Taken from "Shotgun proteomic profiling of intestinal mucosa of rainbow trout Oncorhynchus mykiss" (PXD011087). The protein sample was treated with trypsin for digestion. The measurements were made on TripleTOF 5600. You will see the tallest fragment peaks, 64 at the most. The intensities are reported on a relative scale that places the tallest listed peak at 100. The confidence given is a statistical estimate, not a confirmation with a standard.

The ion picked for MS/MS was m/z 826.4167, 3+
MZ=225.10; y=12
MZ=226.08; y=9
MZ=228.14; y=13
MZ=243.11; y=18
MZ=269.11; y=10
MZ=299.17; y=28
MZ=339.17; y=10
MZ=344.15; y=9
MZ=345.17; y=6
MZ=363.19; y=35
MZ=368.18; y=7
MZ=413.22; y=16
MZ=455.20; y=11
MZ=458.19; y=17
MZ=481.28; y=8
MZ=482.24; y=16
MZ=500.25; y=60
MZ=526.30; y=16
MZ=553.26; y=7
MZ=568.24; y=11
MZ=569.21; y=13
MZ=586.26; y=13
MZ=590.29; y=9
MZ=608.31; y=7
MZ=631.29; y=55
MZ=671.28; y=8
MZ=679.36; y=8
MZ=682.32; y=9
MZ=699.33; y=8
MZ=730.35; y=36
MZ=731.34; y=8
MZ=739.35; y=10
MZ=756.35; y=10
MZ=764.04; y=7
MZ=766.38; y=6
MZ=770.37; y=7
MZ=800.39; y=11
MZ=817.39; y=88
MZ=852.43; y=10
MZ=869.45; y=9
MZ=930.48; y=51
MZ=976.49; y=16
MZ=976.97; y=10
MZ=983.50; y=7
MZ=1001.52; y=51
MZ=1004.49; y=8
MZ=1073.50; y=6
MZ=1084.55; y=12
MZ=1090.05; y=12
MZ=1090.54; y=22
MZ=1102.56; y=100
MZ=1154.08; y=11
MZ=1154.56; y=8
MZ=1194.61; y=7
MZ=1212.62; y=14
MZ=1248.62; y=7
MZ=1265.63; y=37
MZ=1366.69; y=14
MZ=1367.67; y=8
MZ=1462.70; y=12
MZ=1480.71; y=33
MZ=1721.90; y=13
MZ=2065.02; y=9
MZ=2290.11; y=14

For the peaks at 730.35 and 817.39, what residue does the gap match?
Here the gap is 87.04, a match for serine (S) with its residue mass of 87.03.

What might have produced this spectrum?
* AVQNLDDIKNTYTALSVMHSEK: 99%

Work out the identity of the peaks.
1102.56 (y(10)) | 817.39 (y(7)) | 500.25 (y(4)) | 631.29 (y(5)) | 930.48 (y(8)) | 1001.52 (y(9)) | 1265.63 (y(11)) | 730.35 (y(6)) | 363.19 (y(3)) | 1480.71 (y(13)) | 299.17 (b(3)) | 243.11 (int QN) | 458.19 (int NLDD) | 413.22 (b(4)) | 526.30 (b(5)) | 482.24 (y(4)-18) | 976.49 (y(17)^2) | 2290.11 (y(20)-17) | 1366.69 (y(12)) | 1212.62 (b(11)) | 228.14 (int VQ) | 1721.90 (y(15)) | 225.10 (int HS) | 1084.55 (y(10)-18) | 1090.05 (y(19)^2) | 1462.70 (y(13)-18) | 1154.08 (y(20)^2) | 756.35 (b(7)) | 269.11 (int MH) | 852.43 (y(15)-18^2) | 869.45 (b(8)) | 344.15 (int LDD) | 2065.02 (y(18)) | 983.50 (y(9)-18) | 1194.61 (b(11)-18) | 1248.62 (y(11)-17) | 345.17 (y(3)-18)

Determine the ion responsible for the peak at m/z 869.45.
m/z 869.45 is assigned as b(8), that is, the first 8 residues (AVQNLDDI), charge 1+.

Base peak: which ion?
You are looking at y(10) at m/z 1102.56, which corresponds to the last 10 residues (TALSVMHSEK), charge 1+.

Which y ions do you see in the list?
y3, y4, y5, y6, y7, y8, y9, y10, y11, y12, y13, y15, y17, y18, y19 and y20.

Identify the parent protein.
Hemoglobin subunit beta-4 (hbb4, P02141), residues 75 to 96 (other genes whose proteins hold it: 3).